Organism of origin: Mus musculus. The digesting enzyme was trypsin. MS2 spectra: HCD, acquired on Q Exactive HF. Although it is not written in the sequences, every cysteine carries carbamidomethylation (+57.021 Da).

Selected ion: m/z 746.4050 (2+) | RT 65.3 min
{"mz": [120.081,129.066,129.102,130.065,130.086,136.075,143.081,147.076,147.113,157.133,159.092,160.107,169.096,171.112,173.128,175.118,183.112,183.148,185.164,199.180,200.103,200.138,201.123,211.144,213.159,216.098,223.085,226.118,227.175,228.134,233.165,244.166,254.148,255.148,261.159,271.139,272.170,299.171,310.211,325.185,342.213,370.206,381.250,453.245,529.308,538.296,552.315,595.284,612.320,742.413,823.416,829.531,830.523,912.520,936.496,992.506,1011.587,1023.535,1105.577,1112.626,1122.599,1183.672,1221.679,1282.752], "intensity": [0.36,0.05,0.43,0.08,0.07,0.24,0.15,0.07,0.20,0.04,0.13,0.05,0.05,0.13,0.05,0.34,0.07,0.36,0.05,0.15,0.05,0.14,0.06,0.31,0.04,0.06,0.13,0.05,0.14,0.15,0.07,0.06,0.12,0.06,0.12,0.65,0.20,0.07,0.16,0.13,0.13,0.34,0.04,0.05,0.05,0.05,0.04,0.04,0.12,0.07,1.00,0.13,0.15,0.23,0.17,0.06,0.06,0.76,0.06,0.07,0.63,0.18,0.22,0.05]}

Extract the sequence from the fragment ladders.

At charge 2+, a precursor m/z of 746.4050 gives a neutral mass of 1490.795 Da.

y series read C-terminus first; origin at water plus a proton (19.018):
y1 175.118: +156.100 = R
y2 272.170: +97.052 = P
y(n) 612.320: +340.150 = an unresolved gap
y(n) 823.416: +211.096 = possibly N + P (order not shown)
y(n) 936.496: +113.080 = L/I
y(n) 1023.535: +87.039 = S
y(n) 1122.599: +99.064 = V
y(n) 1221.679: +99.080 = V
MH+ exceeds the last y ion by 270.12, corresponding to an unresolved gap

In the b series, reading runs from the N-terminus and begins at a proton (1.007):
b2 143.081: +142.074 = a gap consistent with A + A
b3 271.139: +128.058 = Q
b4 370.206: +99.067 = V

Partial sequence: <142.074>QVVSL<211.096><340.150>PR. Each L may be isoleucine.

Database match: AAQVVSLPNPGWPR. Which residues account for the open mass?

142.074: AA, 142.074 by calculation
211.096: PN, 211.096 by calculation
340.150: PGW, 340.154 by calculation
Peptide mass: 1490.799 Da (calculated).

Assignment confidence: 0.99
Fragment ions: y(1) = 175.118; y(2) = 272.170; y(5) = 612.320; y(7) = 823.416; y(8) = 936.496; y(9) = 1023.535; y(10) = 1122.599; y(11) = 1221.679; b(2) = 143.081; b(3) = 271.139; b(4) = 370.206; y(2)-17 = 255.148; y(10)-17 = 1105.577; b(6)-18 = 538.296; a(4) = 342.213; int. SL-28 = 173.128; int. SL-18 = 183.112; int. LP-28 = 183.148; int. AQ = 200.103; int. QV-28 = 200.138; int. SL = 201.123; int. LP = 211.144; int. QV = 228.134; int. AQV = 299.171; int. LPN = 325.185; imm. W = 159.092